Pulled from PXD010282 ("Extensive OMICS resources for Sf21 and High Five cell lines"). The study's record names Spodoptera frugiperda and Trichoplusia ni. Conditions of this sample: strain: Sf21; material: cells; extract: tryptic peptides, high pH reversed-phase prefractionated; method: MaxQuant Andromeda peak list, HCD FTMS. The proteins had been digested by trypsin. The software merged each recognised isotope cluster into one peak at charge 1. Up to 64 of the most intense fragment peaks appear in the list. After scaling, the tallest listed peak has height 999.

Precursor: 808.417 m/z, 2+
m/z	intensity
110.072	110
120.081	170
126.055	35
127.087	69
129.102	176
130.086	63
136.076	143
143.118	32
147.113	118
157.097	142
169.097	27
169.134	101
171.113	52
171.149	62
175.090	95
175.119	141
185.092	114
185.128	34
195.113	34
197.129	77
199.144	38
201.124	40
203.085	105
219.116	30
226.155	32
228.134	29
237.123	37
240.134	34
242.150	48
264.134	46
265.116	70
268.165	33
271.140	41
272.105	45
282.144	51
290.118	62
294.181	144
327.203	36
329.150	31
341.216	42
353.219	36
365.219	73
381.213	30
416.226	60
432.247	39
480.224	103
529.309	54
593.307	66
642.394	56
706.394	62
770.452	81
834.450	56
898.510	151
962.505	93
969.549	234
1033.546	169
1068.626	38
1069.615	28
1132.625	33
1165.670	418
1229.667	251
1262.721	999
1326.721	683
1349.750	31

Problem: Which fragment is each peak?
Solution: 175.12 = y1 +R, 480.22 = y4 +SAM(ox), 593.31 = y5 +L, 706.39 = y6 +I, 834.45 = y7 +Q, 962.51 = y8 +Q, 1033.55 = y9 +A, 1132.63 = y10 +V, 1229.67 = y11 +P, 1326.72 = y12 +P, 203.09 = b2 +AM, 290.12 = b3 +S, 416.23 = y4-CH4SO, 529.31 = y5-CH4SO, 642.39 = y6-CH4SO, 770.45 = y7-CH4SO, 898.51 = y8-CH4SO, 969.55 = y9-CH4SO, 1165.67 = y11-CH4SO, 1262.72 = y12-CH4SO, 1349.75 = y13-CH4SO, 272.11 = b3-H2O, 175.09 = a2, 264.13 = SPP-H2O internal, 268.17 = PVA internal, 282.14 = SPP internal, 294.18 = PPV internal, 365.22 = PPVA internal, 381.21 = SPPV internal

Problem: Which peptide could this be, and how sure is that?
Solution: AMSPPVAQQILSAM(ox)R
Match probability: 0.99

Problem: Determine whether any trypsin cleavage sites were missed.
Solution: Zero missed sites.

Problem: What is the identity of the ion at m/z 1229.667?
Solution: It is y11 at m/z 1229.667: the last 11 residues (PVAQQILSAMR), charge 1+.

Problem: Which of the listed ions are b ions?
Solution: b2 and b3.

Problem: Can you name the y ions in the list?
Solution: y1, y4, y5, y6, y7, y8, y9, y10, y11 and y12.